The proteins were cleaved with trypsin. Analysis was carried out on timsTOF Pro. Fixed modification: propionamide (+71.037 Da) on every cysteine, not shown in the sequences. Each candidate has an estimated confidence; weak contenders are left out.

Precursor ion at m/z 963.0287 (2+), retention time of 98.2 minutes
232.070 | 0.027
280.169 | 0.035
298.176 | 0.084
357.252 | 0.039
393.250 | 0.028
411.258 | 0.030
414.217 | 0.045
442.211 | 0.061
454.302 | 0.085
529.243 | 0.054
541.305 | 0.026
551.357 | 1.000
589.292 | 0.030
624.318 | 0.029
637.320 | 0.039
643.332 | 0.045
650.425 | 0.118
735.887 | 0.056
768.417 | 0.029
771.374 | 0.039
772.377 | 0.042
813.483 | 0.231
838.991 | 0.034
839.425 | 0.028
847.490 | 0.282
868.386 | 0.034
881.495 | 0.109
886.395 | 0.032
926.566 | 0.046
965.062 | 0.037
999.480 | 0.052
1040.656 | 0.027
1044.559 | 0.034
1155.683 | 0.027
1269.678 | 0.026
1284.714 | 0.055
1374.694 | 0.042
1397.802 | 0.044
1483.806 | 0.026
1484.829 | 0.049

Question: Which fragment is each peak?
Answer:
  357.252 y3
  454.302 y4
  551.357 y5
  650.425 y6
  813.483 y7
  926.566 y8
  847.490 y15++
  442.211 b4
  529.243 b5
  771.374 b7
  886.395 b8
  999.480 b9
  1374.694 b12
  624.318 b6-H2O
  868.386 b8-H2O
  414.217 a4
  298.176 internal PLS
  411.258 internal PLSL

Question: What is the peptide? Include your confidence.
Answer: GCPLSLEDLLYVPPPLK (near certain, 99%)

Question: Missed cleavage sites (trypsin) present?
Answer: Missed sites: 0.

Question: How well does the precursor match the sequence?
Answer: Theoretical m/z = 963.0263, thus error = +2.5 ppm.